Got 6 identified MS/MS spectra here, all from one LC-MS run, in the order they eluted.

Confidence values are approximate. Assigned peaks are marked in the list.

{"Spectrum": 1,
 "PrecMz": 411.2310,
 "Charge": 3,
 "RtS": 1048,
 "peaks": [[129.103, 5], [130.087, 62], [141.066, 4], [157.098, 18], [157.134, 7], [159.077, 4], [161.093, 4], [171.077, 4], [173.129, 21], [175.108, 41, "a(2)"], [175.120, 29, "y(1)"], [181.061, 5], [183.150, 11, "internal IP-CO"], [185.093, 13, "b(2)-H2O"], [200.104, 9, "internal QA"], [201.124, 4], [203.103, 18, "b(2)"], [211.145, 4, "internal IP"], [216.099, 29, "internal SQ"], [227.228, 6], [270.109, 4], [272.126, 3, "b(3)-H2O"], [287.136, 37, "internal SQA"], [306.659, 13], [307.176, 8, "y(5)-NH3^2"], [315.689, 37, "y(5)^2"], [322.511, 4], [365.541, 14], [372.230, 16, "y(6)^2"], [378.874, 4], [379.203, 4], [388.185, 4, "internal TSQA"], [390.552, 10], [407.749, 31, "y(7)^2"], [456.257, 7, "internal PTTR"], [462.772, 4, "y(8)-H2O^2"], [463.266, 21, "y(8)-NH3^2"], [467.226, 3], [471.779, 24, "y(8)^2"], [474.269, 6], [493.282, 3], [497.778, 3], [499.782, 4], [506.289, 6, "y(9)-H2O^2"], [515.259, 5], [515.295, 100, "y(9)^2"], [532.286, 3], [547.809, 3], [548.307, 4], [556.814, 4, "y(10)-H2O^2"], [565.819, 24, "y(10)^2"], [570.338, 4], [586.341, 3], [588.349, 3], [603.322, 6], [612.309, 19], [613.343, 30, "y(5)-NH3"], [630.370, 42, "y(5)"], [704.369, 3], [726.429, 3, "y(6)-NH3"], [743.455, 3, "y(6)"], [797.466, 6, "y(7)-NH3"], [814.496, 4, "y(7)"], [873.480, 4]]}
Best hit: TTSQAIPTTRR
Confidence: secure, 99%
Could also be: none close
Formula: C50H90N18O18
Precursor neutral mass: 1230.671 Da

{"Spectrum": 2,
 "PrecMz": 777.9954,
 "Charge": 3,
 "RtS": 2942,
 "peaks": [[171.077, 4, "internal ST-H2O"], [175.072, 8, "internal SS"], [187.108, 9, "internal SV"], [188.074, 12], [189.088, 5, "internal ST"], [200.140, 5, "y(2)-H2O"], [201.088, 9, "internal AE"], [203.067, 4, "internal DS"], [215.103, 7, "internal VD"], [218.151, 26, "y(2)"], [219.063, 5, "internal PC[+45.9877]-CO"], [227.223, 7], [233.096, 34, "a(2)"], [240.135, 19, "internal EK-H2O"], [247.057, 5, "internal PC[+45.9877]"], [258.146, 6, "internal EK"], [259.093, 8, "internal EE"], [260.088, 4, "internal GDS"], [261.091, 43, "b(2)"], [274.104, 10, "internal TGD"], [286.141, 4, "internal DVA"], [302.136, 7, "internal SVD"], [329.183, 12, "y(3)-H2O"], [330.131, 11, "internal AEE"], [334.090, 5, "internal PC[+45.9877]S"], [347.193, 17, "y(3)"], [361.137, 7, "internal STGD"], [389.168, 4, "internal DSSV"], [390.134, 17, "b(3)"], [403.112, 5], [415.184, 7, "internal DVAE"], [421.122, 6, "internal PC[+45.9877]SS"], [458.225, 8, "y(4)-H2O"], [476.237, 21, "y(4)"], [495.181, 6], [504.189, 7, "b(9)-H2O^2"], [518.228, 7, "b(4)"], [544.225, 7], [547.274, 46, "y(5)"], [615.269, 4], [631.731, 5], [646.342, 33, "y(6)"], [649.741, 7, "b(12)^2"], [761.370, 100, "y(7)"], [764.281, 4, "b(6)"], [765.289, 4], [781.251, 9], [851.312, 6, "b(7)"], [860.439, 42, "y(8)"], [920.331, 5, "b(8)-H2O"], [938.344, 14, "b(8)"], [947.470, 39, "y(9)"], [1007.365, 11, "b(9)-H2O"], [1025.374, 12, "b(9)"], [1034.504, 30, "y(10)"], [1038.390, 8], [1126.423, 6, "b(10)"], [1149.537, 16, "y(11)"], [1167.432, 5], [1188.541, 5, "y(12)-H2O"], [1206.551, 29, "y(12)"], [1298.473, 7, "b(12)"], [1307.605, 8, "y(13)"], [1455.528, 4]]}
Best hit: MEEKPC[+45.9877]SSSTGDSSVDVAEEAK
Confidence: probable, 90%
Could also be: none close
Precursor neutral mass: 2330.964 Da

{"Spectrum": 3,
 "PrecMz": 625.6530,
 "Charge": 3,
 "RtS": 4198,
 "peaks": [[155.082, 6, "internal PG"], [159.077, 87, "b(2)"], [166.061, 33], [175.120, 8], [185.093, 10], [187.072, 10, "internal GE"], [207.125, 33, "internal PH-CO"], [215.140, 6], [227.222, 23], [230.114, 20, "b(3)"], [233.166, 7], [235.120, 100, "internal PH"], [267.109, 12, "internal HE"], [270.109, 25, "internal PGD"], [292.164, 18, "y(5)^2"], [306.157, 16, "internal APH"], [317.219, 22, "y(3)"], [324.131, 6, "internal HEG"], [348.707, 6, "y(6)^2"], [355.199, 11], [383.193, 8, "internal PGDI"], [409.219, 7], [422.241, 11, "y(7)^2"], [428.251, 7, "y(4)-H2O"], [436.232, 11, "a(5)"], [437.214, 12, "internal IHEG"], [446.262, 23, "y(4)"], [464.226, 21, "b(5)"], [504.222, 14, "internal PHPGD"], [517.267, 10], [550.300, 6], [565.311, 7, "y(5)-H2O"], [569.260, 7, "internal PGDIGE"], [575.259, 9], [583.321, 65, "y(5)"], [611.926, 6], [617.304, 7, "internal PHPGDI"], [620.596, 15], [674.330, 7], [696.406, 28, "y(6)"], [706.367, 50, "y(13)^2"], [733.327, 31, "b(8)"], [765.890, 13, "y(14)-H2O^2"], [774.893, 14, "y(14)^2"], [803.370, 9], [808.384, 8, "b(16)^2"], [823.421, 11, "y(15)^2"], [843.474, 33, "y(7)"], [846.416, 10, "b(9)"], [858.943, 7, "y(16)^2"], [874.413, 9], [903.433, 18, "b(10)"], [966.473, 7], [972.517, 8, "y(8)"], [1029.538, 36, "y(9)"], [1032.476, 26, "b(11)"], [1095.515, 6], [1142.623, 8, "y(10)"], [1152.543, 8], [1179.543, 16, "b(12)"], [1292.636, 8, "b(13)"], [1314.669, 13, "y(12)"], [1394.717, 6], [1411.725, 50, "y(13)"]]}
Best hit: SAAPHPGDIGEFIHEGLK
Confidence: secure, 99%
Could also be: none close
Formula: C84H127N23O26
Precursor neutral mass: 1873.937 Da

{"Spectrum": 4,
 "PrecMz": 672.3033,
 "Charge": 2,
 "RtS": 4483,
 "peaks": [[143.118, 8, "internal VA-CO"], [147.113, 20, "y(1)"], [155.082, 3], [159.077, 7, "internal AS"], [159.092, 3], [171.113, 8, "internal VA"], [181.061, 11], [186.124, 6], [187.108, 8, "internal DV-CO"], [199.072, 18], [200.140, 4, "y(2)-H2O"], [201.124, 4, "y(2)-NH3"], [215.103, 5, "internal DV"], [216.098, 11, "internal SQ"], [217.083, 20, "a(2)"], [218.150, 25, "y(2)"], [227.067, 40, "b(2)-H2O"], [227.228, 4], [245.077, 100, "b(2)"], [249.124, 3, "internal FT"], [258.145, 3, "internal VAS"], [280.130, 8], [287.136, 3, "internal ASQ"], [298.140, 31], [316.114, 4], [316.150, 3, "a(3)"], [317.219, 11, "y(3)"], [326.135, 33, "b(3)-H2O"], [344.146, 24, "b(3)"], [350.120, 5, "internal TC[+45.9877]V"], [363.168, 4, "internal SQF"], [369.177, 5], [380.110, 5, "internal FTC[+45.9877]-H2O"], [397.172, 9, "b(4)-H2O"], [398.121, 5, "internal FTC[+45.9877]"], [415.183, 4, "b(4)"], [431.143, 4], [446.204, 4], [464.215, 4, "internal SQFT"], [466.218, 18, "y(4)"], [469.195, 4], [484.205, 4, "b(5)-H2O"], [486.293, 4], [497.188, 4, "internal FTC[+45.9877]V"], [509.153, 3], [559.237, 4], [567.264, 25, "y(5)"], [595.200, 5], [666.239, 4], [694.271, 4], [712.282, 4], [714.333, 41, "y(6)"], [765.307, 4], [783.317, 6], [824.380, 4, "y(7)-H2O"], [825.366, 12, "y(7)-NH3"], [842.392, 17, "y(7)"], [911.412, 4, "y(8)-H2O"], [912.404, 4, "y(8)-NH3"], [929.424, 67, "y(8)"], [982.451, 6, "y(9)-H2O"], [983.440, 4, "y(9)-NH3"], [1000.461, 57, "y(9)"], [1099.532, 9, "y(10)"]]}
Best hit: EDVASQFTC[+45.9877]VAK
Confidence: probable, 90%
Could also be: none close
Precursor neutral mass: 1342.592 Da

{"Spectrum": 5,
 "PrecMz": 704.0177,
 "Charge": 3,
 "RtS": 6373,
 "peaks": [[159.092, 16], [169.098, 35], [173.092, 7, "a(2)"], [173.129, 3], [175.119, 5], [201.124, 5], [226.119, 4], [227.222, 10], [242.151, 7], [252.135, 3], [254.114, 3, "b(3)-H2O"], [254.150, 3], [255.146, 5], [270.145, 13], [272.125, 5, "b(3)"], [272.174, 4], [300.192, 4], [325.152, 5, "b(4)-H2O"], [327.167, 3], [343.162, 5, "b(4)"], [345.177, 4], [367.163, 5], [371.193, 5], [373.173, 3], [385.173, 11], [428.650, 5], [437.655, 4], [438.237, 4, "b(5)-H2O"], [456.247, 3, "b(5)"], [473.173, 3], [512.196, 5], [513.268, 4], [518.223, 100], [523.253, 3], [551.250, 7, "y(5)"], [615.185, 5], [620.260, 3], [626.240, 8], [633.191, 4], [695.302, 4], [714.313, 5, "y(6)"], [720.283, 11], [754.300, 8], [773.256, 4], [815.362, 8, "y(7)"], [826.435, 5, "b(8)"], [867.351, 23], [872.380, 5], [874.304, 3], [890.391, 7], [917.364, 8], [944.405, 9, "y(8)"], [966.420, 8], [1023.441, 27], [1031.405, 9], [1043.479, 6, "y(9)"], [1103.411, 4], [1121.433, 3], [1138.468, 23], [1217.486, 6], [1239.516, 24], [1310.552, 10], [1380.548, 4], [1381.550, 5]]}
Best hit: EAAAILQELQVETYGSMEK
Confidence: probable, 90%
Could also be: none close
Formula: C91H148N22O33S
Precursor neutral mass: 2109.031 Da

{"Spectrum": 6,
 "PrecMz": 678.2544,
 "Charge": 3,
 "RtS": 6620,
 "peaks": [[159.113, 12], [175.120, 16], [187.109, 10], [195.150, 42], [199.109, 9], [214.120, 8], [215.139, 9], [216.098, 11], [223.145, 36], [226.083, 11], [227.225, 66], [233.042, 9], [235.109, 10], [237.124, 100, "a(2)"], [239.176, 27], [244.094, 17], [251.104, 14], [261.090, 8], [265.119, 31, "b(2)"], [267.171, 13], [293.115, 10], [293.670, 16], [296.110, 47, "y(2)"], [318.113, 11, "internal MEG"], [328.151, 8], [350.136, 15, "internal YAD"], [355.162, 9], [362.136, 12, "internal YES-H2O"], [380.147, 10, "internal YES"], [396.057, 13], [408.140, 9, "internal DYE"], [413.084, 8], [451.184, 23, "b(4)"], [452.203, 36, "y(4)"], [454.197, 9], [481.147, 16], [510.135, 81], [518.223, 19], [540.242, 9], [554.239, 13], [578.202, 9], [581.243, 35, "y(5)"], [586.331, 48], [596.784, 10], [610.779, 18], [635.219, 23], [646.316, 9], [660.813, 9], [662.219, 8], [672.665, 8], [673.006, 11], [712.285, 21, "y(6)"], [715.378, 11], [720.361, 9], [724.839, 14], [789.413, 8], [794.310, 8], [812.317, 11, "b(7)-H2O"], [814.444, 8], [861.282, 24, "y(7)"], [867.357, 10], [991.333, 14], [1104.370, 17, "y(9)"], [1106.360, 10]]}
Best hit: TYADYESVNEC[+45.9877]MEGVC[+45.9877]K
Confidence: probable, 90%
Could also be: none close
Precursor neutral mass: 2031.741 Da

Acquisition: The sample was prepared from Danio rerio. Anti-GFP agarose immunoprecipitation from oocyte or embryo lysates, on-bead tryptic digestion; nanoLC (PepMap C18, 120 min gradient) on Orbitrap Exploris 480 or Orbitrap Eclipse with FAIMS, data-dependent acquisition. Digestion of the proteins employed trypsin. The spectra were recorded with HCD fragmentation.